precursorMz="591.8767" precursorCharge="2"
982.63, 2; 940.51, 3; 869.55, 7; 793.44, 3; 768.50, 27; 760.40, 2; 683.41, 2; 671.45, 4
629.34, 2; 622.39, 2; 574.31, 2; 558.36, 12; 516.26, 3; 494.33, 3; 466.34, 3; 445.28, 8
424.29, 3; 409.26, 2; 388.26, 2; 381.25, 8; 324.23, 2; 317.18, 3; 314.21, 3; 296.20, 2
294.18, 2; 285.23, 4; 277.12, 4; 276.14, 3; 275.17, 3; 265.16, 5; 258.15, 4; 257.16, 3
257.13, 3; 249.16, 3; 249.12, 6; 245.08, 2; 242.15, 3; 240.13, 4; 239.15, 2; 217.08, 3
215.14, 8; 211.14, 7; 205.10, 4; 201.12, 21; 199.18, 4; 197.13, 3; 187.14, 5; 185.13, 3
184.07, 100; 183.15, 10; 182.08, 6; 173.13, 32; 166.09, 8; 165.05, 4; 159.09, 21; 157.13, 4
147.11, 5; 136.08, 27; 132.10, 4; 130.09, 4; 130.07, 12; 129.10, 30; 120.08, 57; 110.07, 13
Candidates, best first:
1. SLLTPILGIQK (99%)
Modified residues: none; Chemical formula: C55H99N13O15; Monoisotopic mass: 1181.7384 Da; Precursor mass error: +0.4 ppm; Share of listed intensity explained: 33%; Protein: Putative RNA polymerase II subunit B1 CTD phosphatase RPAP2 (RPAP2, Q8IXW5); Position in protein: 562-572; Residues whose order the peaks leave open: S1-L2
Peak annotations: 129.10 [y1-H2O], 130.09 [y1-NH3], 147.11 [y1], 173.13 [a2], 201.12 [b2], 257.16 [y2-H2O], 258.15 [y2-NH3], 275.17 [y2], 296.20 [b3-H2O], 314.21 [b3], 324.23 [int(PIL)], 381.25 [int(PILG)], 388.26 [y3], 445.28 [y4], 494.33 [int(PILGI)], 558.36 [y5], 622.39 [int(PILGIQ)], 671.45 [y6], 768.50 [y7], 869.55 [y8], 982.63 [y9]

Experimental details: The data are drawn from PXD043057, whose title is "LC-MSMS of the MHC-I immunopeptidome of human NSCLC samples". Material from Homo sapiens was analysed. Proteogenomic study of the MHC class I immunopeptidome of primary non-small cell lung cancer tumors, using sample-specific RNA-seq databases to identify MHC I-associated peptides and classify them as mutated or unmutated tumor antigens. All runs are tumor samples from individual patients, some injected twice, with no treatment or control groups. Experimental condition: material: lung tumor tissue; clinical group: non-small cell lung carcinoma; extract: MHC class I immunoprecipitation (W6/32), eluted peptides. Peptides analyzed as is, no protease digest. MS instrument: orbitrap.